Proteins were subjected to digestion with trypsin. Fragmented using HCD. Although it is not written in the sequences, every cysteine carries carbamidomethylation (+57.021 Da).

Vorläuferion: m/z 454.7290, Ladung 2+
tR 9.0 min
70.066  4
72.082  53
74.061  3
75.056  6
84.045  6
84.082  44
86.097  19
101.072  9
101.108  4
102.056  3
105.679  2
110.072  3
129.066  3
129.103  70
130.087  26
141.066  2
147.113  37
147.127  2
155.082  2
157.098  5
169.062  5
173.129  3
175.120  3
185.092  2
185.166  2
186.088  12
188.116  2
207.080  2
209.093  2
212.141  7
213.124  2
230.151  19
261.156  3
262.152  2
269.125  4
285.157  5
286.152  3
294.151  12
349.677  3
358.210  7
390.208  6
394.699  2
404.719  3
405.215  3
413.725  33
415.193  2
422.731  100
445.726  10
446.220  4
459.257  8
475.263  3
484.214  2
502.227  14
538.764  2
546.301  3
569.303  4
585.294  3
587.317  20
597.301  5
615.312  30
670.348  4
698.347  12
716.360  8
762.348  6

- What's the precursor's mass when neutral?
  Neutral mass: 907.443 Da; formula: (m/z − 1.00728) × 2.

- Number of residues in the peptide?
  It has 7 residues.

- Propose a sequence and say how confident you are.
  ERESIM[+15.9949]K
Conf.: 99%

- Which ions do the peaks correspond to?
  147.113  y1
294.151  y2
390.208  y6++
286.152  b2
415.193  b3
502.227  b4
615.312  b5
762.348  b6
129.103  y1-H2O
130.087  y1-NH3
230.151  y2-CH4SO
358.210  y6-CH4SO++
269.125  b2-NH3
484.214  b4-H2O
597.301  b5-H2O
698.347  b6-CH4SO
102.056  a1
587.317  a5
422.731  parent-CH4SO++
445.726  parent-H2O++
446.220  parent-NH3++
84.045  immonium E-H2O
84.082  immonium K-NH3
86.097  immonium L/I
101.108  immonium K

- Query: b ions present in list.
  b2, b3, b4, b5 and b6.

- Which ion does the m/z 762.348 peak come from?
  The ion at m/z 762.348 is b6, corresponding to the first 6 residues (ERESIM), charge 1+.

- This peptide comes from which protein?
  Eukaryotic initiation factor 4A-III (EIF4A3, P38919), residues 315 to 321.

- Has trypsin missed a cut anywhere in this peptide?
  n = 1; after R2.